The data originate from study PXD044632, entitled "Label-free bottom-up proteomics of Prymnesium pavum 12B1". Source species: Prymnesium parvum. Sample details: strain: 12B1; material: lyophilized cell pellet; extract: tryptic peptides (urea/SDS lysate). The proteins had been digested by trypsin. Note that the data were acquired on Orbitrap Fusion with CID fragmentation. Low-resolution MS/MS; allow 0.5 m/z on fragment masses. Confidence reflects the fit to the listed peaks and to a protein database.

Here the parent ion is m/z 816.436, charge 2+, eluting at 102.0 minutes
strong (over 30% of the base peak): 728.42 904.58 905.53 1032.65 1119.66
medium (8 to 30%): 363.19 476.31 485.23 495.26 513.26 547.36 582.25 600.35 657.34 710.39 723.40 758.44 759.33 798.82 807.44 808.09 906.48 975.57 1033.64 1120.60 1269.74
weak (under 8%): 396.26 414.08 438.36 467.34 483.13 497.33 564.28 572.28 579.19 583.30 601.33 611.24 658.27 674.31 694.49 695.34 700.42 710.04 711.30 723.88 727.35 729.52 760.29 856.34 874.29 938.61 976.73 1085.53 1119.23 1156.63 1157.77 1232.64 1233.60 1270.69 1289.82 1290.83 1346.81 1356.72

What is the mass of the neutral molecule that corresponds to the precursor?
The expression (m/z − 1.00728) × 2 evaluates to 1630.857 Da.

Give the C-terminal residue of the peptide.
R (arginine).

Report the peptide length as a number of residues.
A total of 17 residues.

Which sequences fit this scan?
GEVGGLSGAPLFALSTR [0.99]

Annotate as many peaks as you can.
363.19: y3
476.31: y4
485.23: a6
495.26: b6-H2O
513.26: b6
547.36: y5
572.28: a7
582.25: b7-H2O
600.35: b7
601.33: b7 isotope
657.34: b8
658.27: b8 isotope
694.49: y6
695.34: y6 isotope
700.42: a9
710.39: b9-H2O
711.30: b9-H2O isotope
723.40: y15++
728.42: b9
729.52: b9 isotope
904.58: y8
905.53: y8 isotope
938.61: b11
975.57: y9
976.73: y9 isotope
1032.65: y10
1033.64: y10 isotope
1085.53: b12
1119.66: y11
1120.60: y11 isotope
1156.63: b13
1157.77: b13 isotope
1232.64: y12
1233.60: y12 isotope
1269.74: b14
1270.69: b14 isotope
1289.82: y13
1290.83: y13 isotope
1346.81: y14
1356.72: b15

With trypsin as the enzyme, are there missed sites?
None were missed.

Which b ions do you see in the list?
b6, b7, b8, b9, b11, b12, b13, b14 and b15.